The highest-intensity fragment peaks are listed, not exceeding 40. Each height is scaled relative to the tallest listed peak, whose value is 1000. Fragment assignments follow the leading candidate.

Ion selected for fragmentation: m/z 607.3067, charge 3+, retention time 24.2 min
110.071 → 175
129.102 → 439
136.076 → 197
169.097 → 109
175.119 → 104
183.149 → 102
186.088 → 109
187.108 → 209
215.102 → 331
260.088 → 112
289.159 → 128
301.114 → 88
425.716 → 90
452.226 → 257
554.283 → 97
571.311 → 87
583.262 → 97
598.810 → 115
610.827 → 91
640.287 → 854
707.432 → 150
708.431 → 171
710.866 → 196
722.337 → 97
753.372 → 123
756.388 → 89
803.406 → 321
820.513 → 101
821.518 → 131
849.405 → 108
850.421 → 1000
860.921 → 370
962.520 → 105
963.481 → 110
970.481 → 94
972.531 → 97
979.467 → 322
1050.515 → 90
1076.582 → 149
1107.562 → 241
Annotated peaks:
mz,ion
175.119,y1 +R
289.159,y3 +GG
452.226,y4 +Y
583.262,y5 +M
640.287,y6 +G
753.372,y7 +I
850.421,y8 +P
425.716,y8²⁺
979.467,y9 +E
1107.562,y10 +K
554.283,y10²⁺
610.827,y11²⁺ +I
710.866,y13²⁺ +AE
803.406,y15²⁺ +GQ
860.921,y16²⁺ +D
215.102,b2 +VD
970.481,b9
1050.515,b10-NH3
187.108,a2
186.088,internal-GQ
301.114,internal-DGQ
136.076,imm. Y
Rank 1: VDGQAEIKEPIGMYGGR
Probability: 99%
Mods: none; Monoisotopic mass: 1818.8934 Da; Precursor error: +2.7 ppm; Intensity explained: 69%; Protein's organism: Cellulophaga lytica; Order not fixed by the main ion series: G3-Q4, A5-E6

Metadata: Species in the dataset: Cellulophaga lytica and Pseudosulfitobacter pseudonitzschiae. The sample: material: cells from agar colonies; medium: RMAR agar (1.2% agar). The proteins were cleaved with trypsin. MS2 spectra: HCD, acquired on Orbitrap Exploris 480.